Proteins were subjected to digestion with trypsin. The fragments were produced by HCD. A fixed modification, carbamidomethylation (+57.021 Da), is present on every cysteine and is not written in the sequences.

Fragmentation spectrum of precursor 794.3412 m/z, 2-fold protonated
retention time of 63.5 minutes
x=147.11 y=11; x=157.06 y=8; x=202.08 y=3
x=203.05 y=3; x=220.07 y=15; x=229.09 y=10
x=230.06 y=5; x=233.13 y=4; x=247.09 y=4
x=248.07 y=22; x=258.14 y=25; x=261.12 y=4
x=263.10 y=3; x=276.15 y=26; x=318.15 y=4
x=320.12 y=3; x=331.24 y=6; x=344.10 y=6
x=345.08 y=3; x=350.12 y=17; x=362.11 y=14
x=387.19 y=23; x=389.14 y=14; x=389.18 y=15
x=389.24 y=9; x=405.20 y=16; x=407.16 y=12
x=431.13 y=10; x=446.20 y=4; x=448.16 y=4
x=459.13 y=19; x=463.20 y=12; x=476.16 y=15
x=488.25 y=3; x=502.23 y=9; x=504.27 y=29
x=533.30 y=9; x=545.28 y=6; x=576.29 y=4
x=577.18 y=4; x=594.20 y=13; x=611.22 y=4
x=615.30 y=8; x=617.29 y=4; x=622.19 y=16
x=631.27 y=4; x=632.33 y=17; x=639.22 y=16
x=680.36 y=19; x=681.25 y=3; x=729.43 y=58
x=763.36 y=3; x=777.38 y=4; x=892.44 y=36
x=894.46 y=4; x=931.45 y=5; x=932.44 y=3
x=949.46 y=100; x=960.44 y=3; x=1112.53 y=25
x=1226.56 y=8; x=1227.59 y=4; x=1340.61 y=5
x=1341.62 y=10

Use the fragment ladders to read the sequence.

Charge 2+ and m/z 794.3412 put the neutral mass of the precursor at 1586.668 Da.

The y series goes from the C-terminus, and its starting value is water plus a proton (19.018):
y1 147.11: +128.09 = K
y2 276.15: +129.04 = E
y3 405.20: +129.05 = E
y4 504.27: +99.07 = V
y5 632.33: +128.06 = Q
y7 892.44: +260.11 = possibly L/I + M(+15.99), or P + Y
y8 949.46: +57.02 = G
y9 1112.53: +163.07 = Y
y10 1226.56: +114.03 = N
y11 1340.61: +114.05 = N
Delta mass, final y ion to intact peptide (MH+): 247.07 = possibly C(+57.02) + S

The b series goes from the N-terminus, and its starting value is a proton (1.007):
b2 248.07: +247.06 = possibly C(+57.02) + S
b3 362.11: +114.04 = N
b4 476.16: +114.05 = N
b5 639.22: +163.06 = Y

These singly charged ions give only part of the sequence: <247.06>NNYG<260.11>QVEEK.

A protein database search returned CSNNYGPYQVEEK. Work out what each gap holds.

C(cam)S accounts for the 247.06 gap (calc. 247.063).
PY accounts for the 260.11 gap (calc. 260.116).
Total: 1586.667 Da calculated, 1586.668 Da from the precursor.

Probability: 0.99
Labelled peaks: 147.11 is y1; 202.08 is SN internal; 220.07 is a2; 229.09 is NN internal; 230.06 is b2-H2O; 233.13 is PY-CO internal; 248.07 is b2; 258.14 is y2-H2O; 261.12 is PY internal; 276.15 is y2; 318.15 is YGP internal; 344.10 is b3-H2O; 345.08 is b3-NH3; 362.11 is b3; 387.19 is y3-H2O; 389.18 is PYQ internal; 405.20 is y3; 446.20 is GPYQ internal; 448.16 is a4; 459.13 is b4-NH3; 476.16 is b4; 504.27 is y4; 611.22 is a5; 615.30 is y5-NH3; 617.29 is PYQVE internal; 622.19 is b5-NH3; 632.33 is y5; 639.22 is b5; 777.38 is y6-H2O; 892.44 is y7; 931.45 is y8-H2O; 932.44 is y8-NH3; 949.46 is y8; 1112.53 is y9; 1226.56 is y10; 1340.61 is y11